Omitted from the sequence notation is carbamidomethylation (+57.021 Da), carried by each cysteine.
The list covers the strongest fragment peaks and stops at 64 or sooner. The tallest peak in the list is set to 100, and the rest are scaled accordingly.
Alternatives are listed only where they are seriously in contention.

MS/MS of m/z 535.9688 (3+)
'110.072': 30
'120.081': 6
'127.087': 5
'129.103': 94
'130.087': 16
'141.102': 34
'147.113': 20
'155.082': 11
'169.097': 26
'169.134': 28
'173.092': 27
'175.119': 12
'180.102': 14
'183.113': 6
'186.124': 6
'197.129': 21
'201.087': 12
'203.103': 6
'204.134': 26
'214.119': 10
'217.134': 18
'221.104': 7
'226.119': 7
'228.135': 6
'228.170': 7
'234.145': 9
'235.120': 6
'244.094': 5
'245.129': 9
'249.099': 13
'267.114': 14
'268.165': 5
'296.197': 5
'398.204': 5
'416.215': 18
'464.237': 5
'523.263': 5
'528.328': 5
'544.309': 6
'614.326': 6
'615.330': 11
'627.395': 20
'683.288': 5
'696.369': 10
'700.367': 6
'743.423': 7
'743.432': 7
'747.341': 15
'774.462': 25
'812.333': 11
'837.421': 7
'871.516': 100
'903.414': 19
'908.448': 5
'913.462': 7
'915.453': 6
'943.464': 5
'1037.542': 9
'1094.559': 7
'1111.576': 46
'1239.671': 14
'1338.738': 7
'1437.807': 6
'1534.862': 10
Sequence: APVVKPQDNLKPDGK (99%)
Chemical formula: C71H120N20O22; Theoretical neutral mass: 1604.8886 Da; Mass error: -2.5 ppm; Matched intensity: 38%; Backbone bonds with an ion: 9 of 14; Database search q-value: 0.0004; Stretches of unproven order: P6-L10, P12-D13
Fragment ions:
'110.072': 30 ?
'120.081': 6 ?
'127.087': 5 ?
'129.103': 94 y1-H2O
'130.087': 16 y1-NH3
'141.102': 34 a2
'147.113': 20 y1
'155.082': 11 ?
'169.097': 26 b2
'169.134': 28 ?
'173.092': 27 ?
'175.119': 12 ?
'180.102': 14 ?
'183.113': 6 ?
'186.124': 6 y2-H2O
'197.129': 21 ?
'201.087': 12 ?
'203.103': 6 ?
'204.134': 26 y2
'214.119': 10 ?
'217.134': 18 ?
'221.104': 7 ?
'226.119': 7 ?
'228.135': 6 ?
'228.170': 7 ?
'234.145': 9 ?
'235.120': 6 ?
'244.094': 5 ?
'245.129': 9 ?
'249.099': 13 ?
'267.114': 14 ?
'268.165': 5 b3
'296.197': 5 PVV internal
'398.204': 5 y4-H2O
'416.215': 18 y4
'464.237': 5 ?
'523.263': 5 ?
'528.328': 5 ?
'544.309': 6 y5
'614.326': 6 ?
'615.330': 11 ?
'627.395': 20 ?
'683.288': 5 ?
'696.369': 10 PQDNLK internal
'700.367': 6 ?
'743.423': 7 ?
'743.432': 7 ?
'747.341': 15 ?
'774.462': 25 ?
'812.333': 11 ?
'837.421': 7 ?
'871.516': 100 ?
'903.414': 19 ?
'908.448': 5 ?
'913.462': 7 ?
'915.453': 6 ?
'943.464': 5 ?
'1037.542': 9 ?
'1094.559': 7 ?
'1111.576': 46 y10
'1239.671': 14 y11
'1338.738': 7 y12
'1437.807': 6 y13
'1534.862': 10 y14

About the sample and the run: Species listed for the study: Spodoptera frugiperda and Trichoplusia ni. Experimental condition: strain: Sf21; material: cells; extract: tryptic peptides, high pH reversed-phase prefractionated; method: MaxQuant Andromeda peak list, HCD FTMS. Digestion was done with trypsin. Fragment m/z values are singly charged equivalents where a charge could be assigned, and as recorded otherwise.